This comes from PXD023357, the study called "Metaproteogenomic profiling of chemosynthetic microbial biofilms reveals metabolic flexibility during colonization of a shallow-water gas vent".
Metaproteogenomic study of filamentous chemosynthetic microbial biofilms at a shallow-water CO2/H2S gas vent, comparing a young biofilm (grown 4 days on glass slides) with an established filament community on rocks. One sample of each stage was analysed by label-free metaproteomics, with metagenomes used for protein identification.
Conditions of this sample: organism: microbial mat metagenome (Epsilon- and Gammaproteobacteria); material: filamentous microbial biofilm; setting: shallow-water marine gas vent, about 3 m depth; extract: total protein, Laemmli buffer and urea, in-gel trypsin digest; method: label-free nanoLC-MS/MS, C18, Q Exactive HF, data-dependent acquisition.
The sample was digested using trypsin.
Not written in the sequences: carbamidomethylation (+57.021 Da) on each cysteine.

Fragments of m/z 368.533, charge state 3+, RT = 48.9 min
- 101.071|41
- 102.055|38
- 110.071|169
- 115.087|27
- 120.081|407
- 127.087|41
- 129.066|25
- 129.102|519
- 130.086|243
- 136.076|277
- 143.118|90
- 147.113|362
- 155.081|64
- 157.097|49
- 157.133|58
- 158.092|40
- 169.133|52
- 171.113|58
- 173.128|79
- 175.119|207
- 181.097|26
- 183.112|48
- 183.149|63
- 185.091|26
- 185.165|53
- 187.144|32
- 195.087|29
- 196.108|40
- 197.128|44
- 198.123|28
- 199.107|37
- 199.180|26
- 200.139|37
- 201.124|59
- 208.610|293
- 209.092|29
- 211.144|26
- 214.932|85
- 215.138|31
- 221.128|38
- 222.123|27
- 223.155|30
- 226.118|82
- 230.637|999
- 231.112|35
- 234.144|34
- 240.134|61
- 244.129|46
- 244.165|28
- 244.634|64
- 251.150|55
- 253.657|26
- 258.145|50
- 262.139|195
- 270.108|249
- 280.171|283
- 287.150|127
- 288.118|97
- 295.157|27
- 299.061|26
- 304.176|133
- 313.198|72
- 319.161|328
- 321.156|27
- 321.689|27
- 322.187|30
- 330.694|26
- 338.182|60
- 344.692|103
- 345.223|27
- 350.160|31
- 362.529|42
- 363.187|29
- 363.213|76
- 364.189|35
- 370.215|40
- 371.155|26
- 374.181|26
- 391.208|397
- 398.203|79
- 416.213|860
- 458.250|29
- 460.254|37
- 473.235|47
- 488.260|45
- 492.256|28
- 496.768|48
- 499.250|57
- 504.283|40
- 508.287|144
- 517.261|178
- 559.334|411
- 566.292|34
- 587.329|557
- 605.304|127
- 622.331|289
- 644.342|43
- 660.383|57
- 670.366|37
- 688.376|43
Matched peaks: 120.081 is imm. F | 127.087 is int PG-CO | 129.102 is y1-H2O | 130.086 is y1-NH3 | 147.113 is y1 | 155.081 is int PG | 157.097 is int SP-CO | 169.133 is int PV-CO | 171.113 is int TP-CO | 173.128 is int VT-CO | 181.097 is int TP-H2O | 183.112 is int VT-H2O | 185.091 is int SP | 196.108 is b3++ | 197.128 is int PV | 199.107 is int TP | 201.124 is int VT | 208.610 is y4++ | 244.129 is y2-H2O | 244.634 is b4++ | 262.139 is y2 | 270.108 is int PGD | 287.150 is b2-NH3 | 304.176 is b2 | 319.161 is y3 | 344.692 is b6++ | 362.529 is precursor-H2O+++ | 363.213 is a3 | 371.155 is int TPGD | 374.181 is b3-NH3 | 391.208 is b3 | 398.203 is y4-H2O | 416.213 is y4 | 488.260 is b4 | 499.250 is y5-H2O | 517.261 is y5 | 559.334 is a5 | 587.329 is b5 | 660.383 is a6 | 670.366 is b6-H2O | 688.376 is b6
Peptide: FRSPVTPGDK (confidence 99%)
Calculated mass: 1102.5771 Da; Intensity explained: 59%; Backbone bonds with an ion: 8 of 9; Measured neutral mass: 1102.577 Da